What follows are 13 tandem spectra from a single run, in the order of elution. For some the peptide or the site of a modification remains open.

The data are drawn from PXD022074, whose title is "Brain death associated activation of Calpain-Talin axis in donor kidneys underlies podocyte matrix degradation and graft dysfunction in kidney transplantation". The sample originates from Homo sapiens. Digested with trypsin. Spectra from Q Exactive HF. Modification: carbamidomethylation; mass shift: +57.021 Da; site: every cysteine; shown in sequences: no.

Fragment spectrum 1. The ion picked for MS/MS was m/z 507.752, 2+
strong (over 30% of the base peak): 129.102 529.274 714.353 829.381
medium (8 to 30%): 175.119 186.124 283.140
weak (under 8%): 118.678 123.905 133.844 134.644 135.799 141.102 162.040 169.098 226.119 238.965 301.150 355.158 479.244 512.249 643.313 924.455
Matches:
1. GKDANPQER [99%]
Identified fragments: b2-NH3 = 169.098, y1 = 175.119, b2 = 186.124, internal-PQ = 226.119, b3-H2O = 283.140, b3 = 301.150, b4-NH3 = 355.158, y8(2+) = 479.244, y4-NH3 = 512.249, y4 = 529.274, y5 = 643.313, y6 = 714.353, y7 = 829.381

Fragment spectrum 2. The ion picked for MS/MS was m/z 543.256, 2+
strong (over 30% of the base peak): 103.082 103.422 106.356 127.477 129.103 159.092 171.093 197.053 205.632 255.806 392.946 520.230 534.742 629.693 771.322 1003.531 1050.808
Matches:
1. WKNHGCQR [65%]
Identified fragments: W immonium = 159.092, y4 = 520.230, prec-NH3(2+) = 534.742, y6 = 771.322

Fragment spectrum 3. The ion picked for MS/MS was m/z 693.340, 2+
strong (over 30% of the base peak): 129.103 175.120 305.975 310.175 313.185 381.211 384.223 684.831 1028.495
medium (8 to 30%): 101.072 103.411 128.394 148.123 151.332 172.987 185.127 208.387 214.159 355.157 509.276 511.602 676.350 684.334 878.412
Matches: no reliable match

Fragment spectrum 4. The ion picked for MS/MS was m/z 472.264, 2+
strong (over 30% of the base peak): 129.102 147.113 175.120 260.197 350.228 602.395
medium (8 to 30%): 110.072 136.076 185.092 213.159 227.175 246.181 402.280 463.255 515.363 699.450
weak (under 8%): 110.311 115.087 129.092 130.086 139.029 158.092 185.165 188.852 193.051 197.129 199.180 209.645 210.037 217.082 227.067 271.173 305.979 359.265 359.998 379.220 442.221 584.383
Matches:
1. EDPSLKVR [90%]
Identified fragments: y1-NH3 = 158.092, y1 = 175.120, internal-PS = 185.092, a2 = 217.082, b2-H2O = 227.067, y6(2+) = 350.228, y3 = 402.280, prec-H2O(2+) = 463.255, y4 = 515.363, y5-H2O = 584.383, y5 = 602.395, y6 = 699.450

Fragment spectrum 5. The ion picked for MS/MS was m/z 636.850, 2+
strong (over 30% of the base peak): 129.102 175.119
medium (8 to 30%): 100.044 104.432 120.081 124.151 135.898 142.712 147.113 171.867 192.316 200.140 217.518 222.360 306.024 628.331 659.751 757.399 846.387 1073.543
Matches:
1. KAEEAVNEVKR [80%]
Identified fragments: y1 = 175.119, b2 = 200.140, b6 = 628.331, y9 = 1073.543

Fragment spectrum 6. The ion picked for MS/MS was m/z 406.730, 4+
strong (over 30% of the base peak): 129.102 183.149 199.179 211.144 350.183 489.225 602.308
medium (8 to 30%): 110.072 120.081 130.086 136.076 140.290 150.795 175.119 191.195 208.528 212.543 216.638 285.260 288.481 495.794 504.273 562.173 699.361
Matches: no peptide assigned

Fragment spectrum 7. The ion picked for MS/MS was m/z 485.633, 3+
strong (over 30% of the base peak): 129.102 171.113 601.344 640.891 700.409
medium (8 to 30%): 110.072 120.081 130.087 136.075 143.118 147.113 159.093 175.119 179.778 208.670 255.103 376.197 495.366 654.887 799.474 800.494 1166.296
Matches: unassigned

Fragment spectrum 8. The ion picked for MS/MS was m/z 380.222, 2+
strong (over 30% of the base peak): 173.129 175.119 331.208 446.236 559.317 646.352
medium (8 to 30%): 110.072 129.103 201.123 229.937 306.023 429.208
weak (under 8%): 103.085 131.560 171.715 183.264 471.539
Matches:
1. LSTSPVR [40%]
2. LSDLVGR [10%]
3. ISDLVGR [10%]
Identified fragments for the first candidate: a2 = 173.129, y1 = 175.119, b2 = 201.123, y5 = 559.317, y6 = 646.352

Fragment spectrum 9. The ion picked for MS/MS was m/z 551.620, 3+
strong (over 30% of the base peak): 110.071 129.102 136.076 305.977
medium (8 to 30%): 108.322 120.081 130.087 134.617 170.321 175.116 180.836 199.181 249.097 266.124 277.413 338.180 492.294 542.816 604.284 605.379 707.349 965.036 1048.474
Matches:
1. HQLILPAFEHEYR [80%]
Identified fragments: H immonium = 110.071, F immonium = 120.081, Y immonium = 136.076, y1 = 175.116, b2-NH3 = 249.097, b2 = 266.124, y2 = 338.180, b4 = 492.294, y4 = 604.284, b5 = 605.379, y8 = 1048.474

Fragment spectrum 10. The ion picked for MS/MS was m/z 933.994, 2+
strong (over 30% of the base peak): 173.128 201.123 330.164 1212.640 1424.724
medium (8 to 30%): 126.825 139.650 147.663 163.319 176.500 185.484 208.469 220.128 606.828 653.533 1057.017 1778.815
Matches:
1. TVEIPDPVEAGEEVKVR [90%]
Identified fragments: a2 = 173.128, b2 = 201.123, b3 = 330.164, y11(2+) = 606.828, y11 = 1212.640, y13 = 1424.724

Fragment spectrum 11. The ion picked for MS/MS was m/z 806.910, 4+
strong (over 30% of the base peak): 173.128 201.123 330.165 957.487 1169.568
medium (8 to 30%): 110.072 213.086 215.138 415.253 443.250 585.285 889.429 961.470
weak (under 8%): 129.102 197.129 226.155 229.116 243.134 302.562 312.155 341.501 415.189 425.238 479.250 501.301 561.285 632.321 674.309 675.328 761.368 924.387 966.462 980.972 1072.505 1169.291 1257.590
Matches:
1. VIDPEFLEEPPALAFLYKDLYEEAVGEK [60%]
2. IDLDAEEENIQEGPKETIEIETQVPEKK [10%]
Identified fragments for the first candidate: y1-H2O = 129.102, b4 = 425.238, y6 = 632.321, y7 = 761.368, b9 = 1072.505, b10 = 1169.568

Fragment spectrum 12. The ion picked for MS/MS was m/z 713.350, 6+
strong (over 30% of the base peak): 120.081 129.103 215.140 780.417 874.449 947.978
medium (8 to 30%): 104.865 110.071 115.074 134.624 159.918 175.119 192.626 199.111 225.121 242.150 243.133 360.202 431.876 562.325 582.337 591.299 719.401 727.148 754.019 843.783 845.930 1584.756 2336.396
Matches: unidentified

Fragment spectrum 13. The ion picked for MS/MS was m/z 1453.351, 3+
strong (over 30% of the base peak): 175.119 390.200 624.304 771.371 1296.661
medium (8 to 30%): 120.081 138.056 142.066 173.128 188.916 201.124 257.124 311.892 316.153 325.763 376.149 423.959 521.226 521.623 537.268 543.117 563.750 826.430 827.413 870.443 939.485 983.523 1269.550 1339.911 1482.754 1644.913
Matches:
1. SIDSNPYDTDKMAAEFIQQFNNQAFSVGQQLVFSFNEK [90%]
Identified fragments: F immonium = 120.081, a2 = 173.128, b2 = 201.124, internal-QQ = 257.124, b3 = 316.153, internal-PYD = 376.149, y3 = 390.200, y4 = 537.268, y5 = 624.304, y6 = 771.371, y7 = 870.443, y8 = 983.523, y11 = 1296.661, y13 = 1482.754